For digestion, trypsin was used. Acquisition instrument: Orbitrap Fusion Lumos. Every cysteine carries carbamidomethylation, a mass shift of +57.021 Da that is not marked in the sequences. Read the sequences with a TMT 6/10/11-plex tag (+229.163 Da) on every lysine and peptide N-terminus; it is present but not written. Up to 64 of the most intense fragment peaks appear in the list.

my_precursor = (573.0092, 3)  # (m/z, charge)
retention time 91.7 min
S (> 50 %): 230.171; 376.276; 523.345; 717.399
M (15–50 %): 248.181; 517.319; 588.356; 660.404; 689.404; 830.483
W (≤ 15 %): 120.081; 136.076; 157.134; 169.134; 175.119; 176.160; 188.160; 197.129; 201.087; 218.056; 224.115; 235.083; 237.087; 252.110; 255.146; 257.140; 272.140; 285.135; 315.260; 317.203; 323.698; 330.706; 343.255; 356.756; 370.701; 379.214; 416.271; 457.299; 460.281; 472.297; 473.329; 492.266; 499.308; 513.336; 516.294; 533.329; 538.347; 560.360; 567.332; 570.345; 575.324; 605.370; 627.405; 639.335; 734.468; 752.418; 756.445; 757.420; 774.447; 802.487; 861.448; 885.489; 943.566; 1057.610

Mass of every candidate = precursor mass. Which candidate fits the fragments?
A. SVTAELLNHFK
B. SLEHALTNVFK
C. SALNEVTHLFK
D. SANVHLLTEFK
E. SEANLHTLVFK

Selected: A, SVTAELLNHFK.

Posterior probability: 0.99
Fragment assignments: 717.399 = b(5), 523.345 = y(2), 376.276 = y(1), 230.171 = tag ion, 830.483 = b(6), 588.356 = b(4), 517.319 = b(3), 660.404 = y(3), 689.404 = a(5), 774.447 = y(4), 120.081 = immonium F, 416.271 = b(2), 330.706 = y(3)^2+, 943.566 = b(7), 1057.610 = b(8), 317.203 = b(1), 567.332 = precursor-NH3^3+, 802.487 = a(6), 570.345 = b(4)-H2O, 757.420 = y(4)-NH3, 252.110 = internal NH, 379.214 = y(4)-NH3^2+, 285.135 = internal HF, 560.360 = a(4), 224.115 = internal NH-CO, 499.308 = b(3)-H2O, 257.140 = internal HF-CO, 201.087 = internal AE